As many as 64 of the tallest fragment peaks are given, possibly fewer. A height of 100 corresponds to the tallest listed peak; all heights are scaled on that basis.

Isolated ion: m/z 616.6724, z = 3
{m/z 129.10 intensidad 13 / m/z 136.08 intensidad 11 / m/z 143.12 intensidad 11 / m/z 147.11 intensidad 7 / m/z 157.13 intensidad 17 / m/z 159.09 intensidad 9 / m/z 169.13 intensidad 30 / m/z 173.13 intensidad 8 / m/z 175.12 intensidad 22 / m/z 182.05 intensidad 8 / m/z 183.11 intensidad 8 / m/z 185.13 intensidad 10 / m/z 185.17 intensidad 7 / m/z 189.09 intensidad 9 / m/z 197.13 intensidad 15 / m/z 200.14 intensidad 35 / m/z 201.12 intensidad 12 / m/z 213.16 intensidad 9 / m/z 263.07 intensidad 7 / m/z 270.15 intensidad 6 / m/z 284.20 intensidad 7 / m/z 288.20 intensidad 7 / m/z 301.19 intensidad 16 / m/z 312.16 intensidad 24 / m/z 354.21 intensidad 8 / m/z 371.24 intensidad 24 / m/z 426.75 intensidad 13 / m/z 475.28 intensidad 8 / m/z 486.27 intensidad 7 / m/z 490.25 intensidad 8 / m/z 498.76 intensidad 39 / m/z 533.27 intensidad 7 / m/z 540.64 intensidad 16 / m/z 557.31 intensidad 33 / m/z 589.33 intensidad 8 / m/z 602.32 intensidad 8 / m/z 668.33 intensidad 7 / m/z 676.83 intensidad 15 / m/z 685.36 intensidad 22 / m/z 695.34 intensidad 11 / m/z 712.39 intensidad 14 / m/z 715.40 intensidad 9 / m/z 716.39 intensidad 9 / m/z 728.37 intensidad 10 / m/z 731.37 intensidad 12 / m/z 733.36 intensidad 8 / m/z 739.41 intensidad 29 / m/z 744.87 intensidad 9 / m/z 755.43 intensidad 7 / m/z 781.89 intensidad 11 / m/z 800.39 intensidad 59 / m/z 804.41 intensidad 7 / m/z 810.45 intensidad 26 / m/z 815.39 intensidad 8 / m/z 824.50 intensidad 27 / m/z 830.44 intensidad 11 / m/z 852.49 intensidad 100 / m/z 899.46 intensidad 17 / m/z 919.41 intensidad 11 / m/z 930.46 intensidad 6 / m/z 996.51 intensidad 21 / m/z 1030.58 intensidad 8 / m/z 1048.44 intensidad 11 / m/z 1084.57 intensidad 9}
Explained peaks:
- 175.12: y1 +R
- 371.24: y3 +PV
- 557.31: y5 +GE
- 685.36: y6 +Q
- 800.39: y7 +D
- 899.46: y8 +V
- 996.51: y9 +P
- 498.76: y9^2
- 739.41: b7
- 852.49: b8 +L
- 426.75: b8^2
- 475.28: b9^2 +P
- 668.33: y6-NH3
- 490.25: y9-NH3^2
- 312.16: b3-H2O
- 189.09: a2
- 824.50: a8
- 169.13: int(PV-CO)
- 197.13: int(PV)
Peptide call: DTLRPVGLPVDQGEPVR - 99%
PTMs: none
Chemical formula: C80H134N24O26
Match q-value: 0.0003
Neutral mass: 1846.995 Da

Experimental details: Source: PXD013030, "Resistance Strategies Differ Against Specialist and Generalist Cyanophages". The sample: organism: Synechococcus; treatment: cyanophage infection. Proteins were digested with trypsin. Which instrument and fragmentation? Q Exactive and HCD.